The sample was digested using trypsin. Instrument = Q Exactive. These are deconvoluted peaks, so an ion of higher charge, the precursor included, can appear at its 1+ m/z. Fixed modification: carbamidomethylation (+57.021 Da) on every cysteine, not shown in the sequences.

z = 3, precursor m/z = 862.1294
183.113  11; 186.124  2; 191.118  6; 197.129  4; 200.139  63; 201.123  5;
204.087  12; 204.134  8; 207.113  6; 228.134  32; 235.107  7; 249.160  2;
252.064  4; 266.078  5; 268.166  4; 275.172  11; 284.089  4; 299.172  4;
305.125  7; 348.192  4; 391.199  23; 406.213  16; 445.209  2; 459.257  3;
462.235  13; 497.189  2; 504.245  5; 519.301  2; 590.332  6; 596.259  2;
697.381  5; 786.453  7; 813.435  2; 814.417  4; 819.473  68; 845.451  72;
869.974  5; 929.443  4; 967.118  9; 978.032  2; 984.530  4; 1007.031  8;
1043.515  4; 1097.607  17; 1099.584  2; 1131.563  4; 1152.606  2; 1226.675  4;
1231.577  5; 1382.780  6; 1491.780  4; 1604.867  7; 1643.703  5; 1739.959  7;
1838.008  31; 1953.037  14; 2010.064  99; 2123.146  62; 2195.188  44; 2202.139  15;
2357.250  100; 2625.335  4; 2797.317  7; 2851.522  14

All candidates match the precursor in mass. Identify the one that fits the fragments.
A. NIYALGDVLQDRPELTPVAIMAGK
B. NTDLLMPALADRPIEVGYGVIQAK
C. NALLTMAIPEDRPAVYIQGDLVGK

NIYALGDVLQDRPELTPVAIMAGK, candidate A.

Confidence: 99%
Matched peaks: 2357.250 = y22, 2010.064 = y19, 200.139 = a2, 2123.146 = y20, 228.134 = b2, 1838.008 = y17, 391.199 = b3, 1097.607 = y21^2, 406.213 = y4, 1953.037 = y18, 462.235 = b4, 275.172 = y3, 204.134 = y2, 786.453 = y8, 235.107 = internal YA, 207.113 = internal YA-CO, 590.332 = y6, 1382.780 = y13, 869.974 = y16^2, 348.192 = internal IYA, 268.166 = internal PVA, 1226.675 = y12, 197.129 = internal PV, 813.435 = y15^2, 186.124 = y2-H2O, 519.301 = y5, 445.209 = b4-NH3